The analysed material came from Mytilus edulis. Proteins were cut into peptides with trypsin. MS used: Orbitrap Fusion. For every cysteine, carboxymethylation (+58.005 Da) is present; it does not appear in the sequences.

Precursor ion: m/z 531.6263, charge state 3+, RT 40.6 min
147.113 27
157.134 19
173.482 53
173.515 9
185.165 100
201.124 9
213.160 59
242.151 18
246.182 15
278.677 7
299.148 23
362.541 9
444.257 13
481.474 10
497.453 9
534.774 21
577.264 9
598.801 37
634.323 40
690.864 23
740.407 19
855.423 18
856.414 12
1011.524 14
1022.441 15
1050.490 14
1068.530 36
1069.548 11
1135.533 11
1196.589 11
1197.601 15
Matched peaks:
  147.113 y1
  246.182 y2
  740.407 y6
  855.423 y7
  1011.524 y9
  1068.530 y10
  534.774 y10++
  1196.589 y12
  598.801 y12++
  634.323 y13++
  690.864 y14++
  213.160 b2
  185.165 a2
  242.151 internal LAG
  1197.601 y12 isotope
Peptide call: IVLAGAGGVDHDELVK (confidence 0.99)
Formula: C70H117N19O23
Explained intensity: 66%
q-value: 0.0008
Observed mass: 1591.857 Da